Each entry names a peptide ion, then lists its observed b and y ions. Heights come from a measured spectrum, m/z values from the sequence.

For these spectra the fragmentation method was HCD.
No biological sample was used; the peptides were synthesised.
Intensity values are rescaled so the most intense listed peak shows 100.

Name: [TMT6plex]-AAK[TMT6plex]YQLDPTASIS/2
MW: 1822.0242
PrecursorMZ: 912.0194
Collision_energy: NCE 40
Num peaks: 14
219.134 2 y2
301.207 7 b1
372.244 5 b2
567.358 8 b6++
624.871 100 b7++
673.398 4 b8++
723.922 7 b9++
729.502 6 b3
759.440 2 b10++
802.956 1 b11++
892.566 5 b4
1020.624 6 b5
1133.708 2 b6
1248.735 7 b7

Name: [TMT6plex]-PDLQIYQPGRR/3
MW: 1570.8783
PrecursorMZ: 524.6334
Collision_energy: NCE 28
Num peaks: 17
175.119 40 y1
243.151 24 y4++
307.180 7 y5++
388.712 11 y6++
442.250 61 b2
445.254 5 y7++
485.294 70 y4
555.334 20 b3
565.825 100 y9++
613.353 13 y5
623.339 4 y10++
683.393 64 b4
699.391 38 b10++
776.416 8 y6
796.477 52 b5
959.540 13 b6
1087.599 4 b7

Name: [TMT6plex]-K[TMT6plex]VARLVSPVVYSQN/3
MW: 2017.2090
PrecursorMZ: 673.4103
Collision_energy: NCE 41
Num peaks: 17
133.061 16 y1
261.119 6 y2
348.151 4 y3
457.321 10 b4++
513.863 5 b5++
563.397 8 b6++
587.428 3 b1
606.913 24 b7++
655.440 22 b8++
686.497 1 b2
704.974 100 b9++
754.508 38 b10++
836.040 5 b11++
879.556 2 b12++
1125.787 1 b6
1212.819 1 b7
1408.940 1 b9

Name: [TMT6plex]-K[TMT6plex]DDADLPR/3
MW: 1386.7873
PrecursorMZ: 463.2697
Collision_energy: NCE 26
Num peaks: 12
175.119 10 y1
272.172 5 y2
294.218 2 b1++
351.731 18 b2++
385.256 41 y3
409.245 32 b3++
444.763 2 b4++
502.277 100 b5++
558.819 22 b6++
571.320 13 y5
686.347 8 y6
801.374 2 y7

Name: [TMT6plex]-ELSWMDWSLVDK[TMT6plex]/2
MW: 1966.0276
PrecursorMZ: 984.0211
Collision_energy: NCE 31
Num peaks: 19
359.213 36 b1
376.276 100 y1
472.297 28 b2
491.303 27 y2
559.329 29 b3
590.371 17 y3
703.455 12 y4
745.408 18 b4
790.487 15 y5
876.449 15 b5
976.567 44 y6
991.476 51 b6
1091.593 15 y7
1177.555 8 b7
1222.634 11 y8
1264.587 7 b8
1408.713 4 y9
1495.745 6 y10
1591.766 6 b11

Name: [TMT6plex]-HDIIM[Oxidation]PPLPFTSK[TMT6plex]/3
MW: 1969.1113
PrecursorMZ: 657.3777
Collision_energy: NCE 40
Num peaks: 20
241.632 9 b2++
298.174 17 b3++
354.716 19 b4++
367.229 12 b1
376.276 22 y1
404.742 6 y5++
428.233 33 b5++
463.308 30 y2
476.760 2 b6++
482.256 100 b2
558.337 7 y8++
564.355 48 y3
595.340 85 b3
708.424 60 b4
711.424 24 y4
808.477 80 y5
855.460 26 b5
921.561 5 y6
1018.613 4 y7
1115.666 4 y8

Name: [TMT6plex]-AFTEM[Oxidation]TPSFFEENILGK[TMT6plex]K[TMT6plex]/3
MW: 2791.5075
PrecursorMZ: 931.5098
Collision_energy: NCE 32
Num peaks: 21
301.207 79 b1
367.270 7 y2++
376.276 72 y1
395.781 28 y3++
448.276 57 b2
452.323 40 y4++
508.865 24 y5++
549.323 46 b3
565.887 34 y6++
630.408 32 y7++
678.366 97 b4
694.929 15 y8++
733.534 19 y2
768.464 19 y9++
790.555 100 y3
825.401 28 b5
841.998 17 y10++
885.514 8 y11++
903.639 82 y4
926.449 43 b6
934.040 86 y12++

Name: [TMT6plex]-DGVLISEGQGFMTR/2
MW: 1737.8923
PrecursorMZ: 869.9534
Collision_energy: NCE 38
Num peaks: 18
175.119 24 y1
276.167 4 y2
345.197 100 b1
402.219 14 b2
501.287 23 b3
611.297 5 y5
614.371 32 b4
727.455 16 b5
796.377 23 y7
814.487 7 b6
943.530 9 b7
1000.551 5 b8
1012.452 21 y9
1125.536 10 y10
1185.631 6 b10
1238.620 13 y11
1332.700 5 b11
1394.710 59 y13

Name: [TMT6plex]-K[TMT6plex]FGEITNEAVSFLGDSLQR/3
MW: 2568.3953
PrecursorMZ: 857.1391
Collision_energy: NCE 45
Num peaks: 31
175.119 45 y1
294.218 9 b1++
303.178 9 y2
367.752 6 b2++
396.263 14 b3++
416.262 6 y3
460.784 100 b4++
468.251 2 y8++
503.294 69 y4
517.326 27 b5++
567.850 26 b6++
587.428 20 b1
618.321 5 y5
624.871 38 b7++
675.342 16 y6
689.393 26 b8++
724.911 9 b9++
734.497 5 b2
774.445 1 b10++
788.426 12 y7
791.518 7 b3
920.561 22 b4
935.495 6 y8
1022.527 16 y9
1033.645 5 b5
1121.595 6 y10
1134.692 3 b6
1192.632 5 y11
1248.735 4 b7
1321.675 1 y12
1377.778 2 b8

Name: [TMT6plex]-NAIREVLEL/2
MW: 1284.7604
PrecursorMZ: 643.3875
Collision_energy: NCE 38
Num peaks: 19
132.102 11 y1
261.145 10 y2
342.721 22 b4++
344.213 21 b1
374.229 3 y3
407.243 35 b5++
415.250 24 b2
456.777 34 b6++
513.319 41 b7++
528.334 27 b3
577.840 100 b8++
684.435 1 b4
758.441 7 y6
813.478 2 b5
871.525 8 y7
912.546 5 b6
942.562 12 y8
1025.630 4 b7
1154.673 3 b8